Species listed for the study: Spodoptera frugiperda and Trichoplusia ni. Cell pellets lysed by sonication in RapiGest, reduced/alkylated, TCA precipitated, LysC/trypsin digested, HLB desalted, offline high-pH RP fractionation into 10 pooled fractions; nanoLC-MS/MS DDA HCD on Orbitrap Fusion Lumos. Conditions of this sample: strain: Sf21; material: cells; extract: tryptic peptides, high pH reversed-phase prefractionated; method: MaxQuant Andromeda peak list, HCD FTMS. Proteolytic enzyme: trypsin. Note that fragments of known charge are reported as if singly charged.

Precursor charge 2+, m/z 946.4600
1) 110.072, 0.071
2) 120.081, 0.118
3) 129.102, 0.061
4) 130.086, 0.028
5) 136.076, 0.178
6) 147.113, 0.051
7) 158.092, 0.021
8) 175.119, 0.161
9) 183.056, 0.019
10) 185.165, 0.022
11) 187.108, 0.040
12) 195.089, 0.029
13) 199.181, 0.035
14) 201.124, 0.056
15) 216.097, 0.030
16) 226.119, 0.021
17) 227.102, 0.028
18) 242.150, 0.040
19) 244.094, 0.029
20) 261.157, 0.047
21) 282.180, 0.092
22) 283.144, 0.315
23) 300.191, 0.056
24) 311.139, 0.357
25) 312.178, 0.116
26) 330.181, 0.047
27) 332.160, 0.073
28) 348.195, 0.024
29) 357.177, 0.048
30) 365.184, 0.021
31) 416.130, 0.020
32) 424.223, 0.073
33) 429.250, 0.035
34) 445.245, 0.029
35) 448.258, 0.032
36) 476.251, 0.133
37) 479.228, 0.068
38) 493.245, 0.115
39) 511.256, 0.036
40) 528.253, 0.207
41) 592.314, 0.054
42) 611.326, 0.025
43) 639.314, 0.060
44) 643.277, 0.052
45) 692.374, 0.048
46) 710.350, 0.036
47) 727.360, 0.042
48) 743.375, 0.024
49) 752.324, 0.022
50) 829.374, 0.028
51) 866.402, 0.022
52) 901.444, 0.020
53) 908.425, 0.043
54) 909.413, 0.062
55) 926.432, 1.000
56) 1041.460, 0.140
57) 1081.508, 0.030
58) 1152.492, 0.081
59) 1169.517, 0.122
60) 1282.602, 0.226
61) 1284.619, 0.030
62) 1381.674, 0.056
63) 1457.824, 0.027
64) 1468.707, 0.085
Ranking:
1. YFLSVLQDPSVDSEHR	0.99
Modified residues: none
Calculated mass: 1890.9112 Da
Explained intensity: 79%
Backbone bonds with an ion: 12 of 15
From protein: LOW QUALITY PROTEIN: regulatory-associated protein of mTOR (LOC118264499, A0A9R0F4Z6)
Location: 525-540
Species: Spodoptera frugiperda
Precursor neutral mass: 1890.905 Da
Order not shown by the fragments: Y1-F2, S10-V11, S13-E14
Peaks accounted for:
1) 110.072, 0.071 imm(H)
2) 120.081, 0.118 imm(F)
3) 129.102, 0.061 ?
4) 130.086, 0.028 ?
5) 136.076, 0.178 imm(Y)
6) 147.113, 0.051 ?
7) 158.092, 0.021 y1-NH3
8) 175.119, 0.161 y1
9) 183.056, 0.019 ?
10) 185.165, 0.022 ?
11) 187.108, 0.040 internal-SV
12) 195.089, 0.029 ?
13) 199.181, 0.035 ?
14) 201.124, 0.056 internal-LS
15) 216.097, 0.030 internal-QD-CO
16) 226.119, 0.021 ?
17) 227.102, 0.028 ?
18) 242.150, 0.040 internal-LQ
19) 244.094, 0.029 internal-QD
20) 261.157, 0.047 internal-FL
21) 282.180, 0.092 internal-LSV-H2O
22) 283.144, 0.315 a2
23) 300.191, 0.056 internal-LSV
24) 311.139, 0.357 b2
25) 312.178, 0.116 y2
26) 330.181, 0.047 internal-FLS-H2O
27) 332.160, 0.073 ?
28) 348.195, 0.024 internal-FLS
29) 357.177, 0.048 internal-LQD
30) 365.184, 0.021 ?
31) 416.130, 0.020 ?
32) 424.223, 0.073 b3
33) 429.250, 0.035 ?
34) 445.245, 0.029 ?
35) 448.258, 0.032 ?
36) 476.251, 0.133 ?
37) 479.228, 0.068 ?
38) 493.245, 0.115 b4-H2O
39) 511.256, 0.036 b4
40) 528.253, 0.207 y4
41) 592.314, 0.054 b5-H2O
42) 611.326, 0.025 ?
43) 639.314, 0.060 ?
44) 643.277, 0.052 y5
45) 692.374, 0.048 ?
46) 710.350, 0.036 ?
47) 727.360, 0.042 ?
48) 743.375, 0.024 ?
49) 752.324, 0.022 ?
50) 829.374, 0.028 y7
51) 866.402, 0.022 ?
52) 901.444, 0.020 ?
53) 908.425, 0.043 y8-H2O
54) 909.413, 0.062 y8-NH3
55) 926.432, 1.000 y8
56) 1041.460, 0.140 y9
57) 1081.508, 0.030 ?
58) 1152.492, 0.081 y10-NH3
59) 1169.517, 0.122 y10
60) 1282.602, 0.226 y11
61) 1284.619, 0.030 ?
62) 1381.674, 0.056 y12
63) 1457.824, 0.027 ?
64) 1468.707, 0.085 y13